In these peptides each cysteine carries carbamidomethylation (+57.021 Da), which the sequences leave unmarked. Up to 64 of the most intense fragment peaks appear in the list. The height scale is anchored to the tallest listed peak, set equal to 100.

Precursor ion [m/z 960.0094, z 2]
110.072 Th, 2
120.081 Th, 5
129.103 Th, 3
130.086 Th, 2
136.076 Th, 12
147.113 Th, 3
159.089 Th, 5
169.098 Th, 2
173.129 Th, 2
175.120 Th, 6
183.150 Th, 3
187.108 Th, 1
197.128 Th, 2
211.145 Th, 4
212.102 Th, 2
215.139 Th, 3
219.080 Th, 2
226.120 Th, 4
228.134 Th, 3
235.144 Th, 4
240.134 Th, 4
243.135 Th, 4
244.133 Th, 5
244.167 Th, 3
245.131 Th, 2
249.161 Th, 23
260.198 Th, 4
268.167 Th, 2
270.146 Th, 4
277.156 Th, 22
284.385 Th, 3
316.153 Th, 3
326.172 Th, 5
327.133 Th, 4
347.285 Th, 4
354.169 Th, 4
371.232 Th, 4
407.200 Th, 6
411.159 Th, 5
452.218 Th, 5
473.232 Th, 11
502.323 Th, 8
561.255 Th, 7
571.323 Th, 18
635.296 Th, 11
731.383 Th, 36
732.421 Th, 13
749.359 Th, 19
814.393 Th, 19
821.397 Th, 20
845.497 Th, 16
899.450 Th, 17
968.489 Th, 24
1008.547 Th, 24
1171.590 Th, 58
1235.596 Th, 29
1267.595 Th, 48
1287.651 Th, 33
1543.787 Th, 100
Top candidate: IYVGSLDYYLTELEIK, 99%
Molecular formula: C91H139N17O28
Theoretical neutral mass: 1917.9975 Da
Bonds covered: 8 of 15
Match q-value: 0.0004
Protein: RNA recognition motif-containing protein (BN1205_046590, B9PUI6)
Residues: 77-92
Observed mass: 1918.004 Da
Peak identities: 1543.787 (y13), 1008.547 (y8), 249.161 (a2), 277.156 (b2), 845.497 (y7), 732.421 (y6), 136.076 (Imm-Y), 502.323 (y4), 371.232 (y3-H2O), 260.198 (y2), 129.103 (y1-H2O), 147.113 (y1), 130.086 (y1-NH3)

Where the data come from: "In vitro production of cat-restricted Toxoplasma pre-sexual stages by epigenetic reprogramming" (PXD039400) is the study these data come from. The study's record names Homo sapiens and Toxoplasma gondii RH. Conditions of this sample: strain: RH AP2XII-1 mAID / AP2XI-2 mAID; material: infected human foreskin fibroblast cells; genotype: AP2XII-1 and AP2XI-2 conditional double knockdown (auxin-inducible degron); treatment: indole-3-acetic acid (AP2 depletion); time: 48 h; medium: DMEM with 10% fetal bovine serum. The proteins underwent trypsin digestion. Source instrument: Q Exactive HF.